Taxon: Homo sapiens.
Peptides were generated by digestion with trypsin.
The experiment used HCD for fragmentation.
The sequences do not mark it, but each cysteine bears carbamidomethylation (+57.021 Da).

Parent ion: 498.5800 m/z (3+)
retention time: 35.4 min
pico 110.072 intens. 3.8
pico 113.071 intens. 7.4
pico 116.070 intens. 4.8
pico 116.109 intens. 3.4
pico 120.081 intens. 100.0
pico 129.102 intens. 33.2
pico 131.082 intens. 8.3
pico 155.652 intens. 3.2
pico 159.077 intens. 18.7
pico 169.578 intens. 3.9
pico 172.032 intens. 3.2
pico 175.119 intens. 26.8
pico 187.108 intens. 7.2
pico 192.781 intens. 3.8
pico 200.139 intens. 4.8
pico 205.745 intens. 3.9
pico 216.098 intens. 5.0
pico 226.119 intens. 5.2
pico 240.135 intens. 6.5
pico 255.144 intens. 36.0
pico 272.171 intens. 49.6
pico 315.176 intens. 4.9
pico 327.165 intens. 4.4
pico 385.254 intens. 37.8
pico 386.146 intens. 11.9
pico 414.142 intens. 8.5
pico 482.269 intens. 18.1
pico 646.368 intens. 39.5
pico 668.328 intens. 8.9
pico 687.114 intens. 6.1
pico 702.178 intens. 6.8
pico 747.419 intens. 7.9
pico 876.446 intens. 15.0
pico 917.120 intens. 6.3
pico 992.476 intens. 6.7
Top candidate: GTSQ(+0.98)KDETFNLPR
Conf.: secure
PTMs: deamidation on Q4
Elemental formula: C63H100N18O24
Monoisotopic mass: 1492.7158 Da
Share of listed intensity explained: 71%
Backbone bonds with an ion: 7 of 12
Taxon: Homo sapiens
Measured neutral mass: 1492.718 Da
What each peak is:
- immonium F, 120.081
- y2, 272.171
- y5, 646.368
- y3, 385.254
- y2-17, 255.144
- y1, 175.119
- b2, 159.077
- y4-17, 482.269
- y7, 876.446
- y11^2, 668.328
- a2, 131.082
- y6, 747.419
- y5-17^2, 315.176